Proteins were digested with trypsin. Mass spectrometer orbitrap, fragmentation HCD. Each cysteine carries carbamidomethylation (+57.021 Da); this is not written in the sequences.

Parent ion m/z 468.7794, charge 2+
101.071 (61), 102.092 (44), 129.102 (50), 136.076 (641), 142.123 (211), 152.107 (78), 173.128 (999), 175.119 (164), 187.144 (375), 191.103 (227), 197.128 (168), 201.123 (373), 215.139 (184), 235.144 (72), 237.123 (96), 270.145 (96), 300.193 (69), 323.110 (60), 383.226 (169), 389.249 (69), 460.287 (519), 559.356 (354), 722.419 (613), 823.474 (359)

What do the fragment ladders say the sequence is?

Neutral mass 935.544 Da (precursor m/z 468.7794, 2+).

The y series goes from the C-terminus, and its starting value is water plus a proton (19.018):
y1 175.119: +156.101 = R
y3 389.249: +214.130 = a mass that would fit L/I + T
y4 460.287: +71.038 = A
y5 559.356: +99.069 = V
y6 722.419: +163.063 = Y
y7 823.474: +101.055 = T
Remaining mass between the last y ion and MH+: 113.08 = L/I

Result: LTYVA{214.130}R, incomplete where a mass is shown. L stands for leucine or isoleucine, which have the same mass.

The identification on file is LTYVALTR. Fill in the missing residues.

214.130 = LT (calculated 214.132)
The peptide's calculated mass is 935.544 Da.

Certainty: high
Matched peaks: 136.076 Y immonium, 722.419 y6, 460.287 y4, 187.144 a2, 823.474 y7, 559.356 y5, 215.139 b2, 197.128 b2-H2O, 175.119 y1, 389.249 y3